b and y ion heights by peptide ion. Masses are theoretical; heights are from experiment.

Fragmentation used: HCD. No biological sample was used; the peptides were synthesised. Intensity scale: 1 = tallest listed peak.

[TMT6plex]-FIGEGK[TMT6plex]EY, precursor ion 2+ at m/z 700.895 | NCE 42
182.081 = 0.040 [y1]
377.239 = 1.000 [b1]
490.323 = 0.340 [b2]
547.344 = 0.180 [b3]
610.358 = 0.060 [b7^2]
668.382 = 0.120 [y3]
676.387 = 0.340 [b4]
725.403 = 0.380 [y4]
733.408 = 0.150 [b5]
854.446 = 0.120 [y5]
911.467 = 0.500 [y6]
1024.551 = 0.310 [y7]

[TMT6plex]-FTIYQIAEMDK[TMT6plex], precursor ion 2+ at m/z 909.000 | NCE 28
376.276 = 1.000 [y1]
377.239 = 0.310 [b1]
478.286 = 0.286 [b2]
491.303 = 0.167 [y2]
591.370 = 0.381 [b3]
622.343 = 0.214 [y3]
751.386 = 0.167 [y4]
754.434 = 0.238 [b4]
822.423 = 0.405 [y5]
882.492 = 0.286 [b5]
935.507 = 0.214 [y6]
995.576 = 0.214 [b6]
1063.566 = 0.119 [y7]
1066.613 = 0.095 [b7]
1195.656 = 0.095 [b8]
1226.629 = 0.190 [y8]
1326.697 = 0.048 [b9]
1339.713 = 0.048 [y9]
1440.761 = 0.071 [y10]
1441.724 = 0.167 [b10]

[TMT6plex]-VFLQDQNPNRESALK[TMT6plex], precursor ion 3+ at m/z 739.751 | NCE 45
329.239 = 1.000 [b1]
376.276 = 0.560 [y1]
476.307 = 0.940 [b2]
489.360 = 0.310 [y2]
560.397 = 0.200 [y3]
572.338 = 0.080 [y8^2]
589.391 = 0.460 [b3]
647.429 = 0.330 [y4]
693.389 = 0.120 [y10^2]
717.450 = 0.220 [b4]
776.472 = 0.210 [y5]
832.477 = 0.480 [b5]
945.008 = 0.030 [y14^2]
960.535 = 0.090 [b6]
1074.578 = 0.120 [b7]
1143.668 = 0.050 [y8]

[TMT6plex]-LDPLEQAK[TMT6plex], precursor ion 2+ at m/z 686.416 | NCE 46
343.254 = 0.330 [b1]
376.276 = 0.250 [y1]
447.313 = 0.190 [y2]
458.281 = 1.000 [b2]
555.334 = 0.090 [b3]
575.371 = 0.110 [y3]
668.418 = 0.060 [b4]
704.414 = 0.080 [y4]
797.461 = 0.060 [b5]
817.498 = 0.030 [y5]
914.551 = 0.090 [y6]
925.519 = 0.020 [b6]